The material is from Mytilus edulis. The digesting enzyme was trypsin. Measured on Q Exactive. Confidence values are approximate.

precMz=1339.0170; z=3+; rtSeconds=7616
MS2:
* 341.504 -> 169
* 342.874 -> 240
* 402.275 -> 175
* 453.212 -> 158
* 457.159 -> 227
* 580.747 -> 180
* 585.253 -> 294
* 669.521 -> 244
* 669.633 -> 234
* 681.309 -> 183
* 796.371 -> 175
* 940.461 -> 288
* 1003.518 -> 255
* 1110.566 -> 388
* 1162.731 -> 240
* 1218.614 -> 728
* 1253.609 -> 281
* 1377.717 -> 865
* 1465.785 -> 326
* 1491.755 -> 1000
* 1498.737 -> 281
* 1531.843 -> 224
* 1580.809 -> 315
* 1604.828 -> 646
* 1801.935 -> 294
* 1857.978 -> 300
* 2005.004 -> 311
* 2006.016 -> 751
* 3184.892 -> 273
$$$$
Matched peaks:
mz,ion
402.275,y(3)
1377.717,y(12)
1801.935,y(16)
2006.016,y(18)
1003.518,y(18)++
1218.614,y(22)++
940.461,b(8)
1253.609,b(11)
1465.785,b(13)
457.159,int(PDED)
585.253,int(PDEDK)
Interpretation: ELPDEDKIELAVINPAYVM(ox)GPVIN(deam)GSQC(cam)TSLEIVKR
Certainty: 30%
Also possible: ELPDEDKIELAVIN(deam)PAYVM(ox)GPVINGSQC(cam)TSLEIVKR (confidence 10%)
The doubt is over which residue is modified.
Observed mass: 4014.029 Da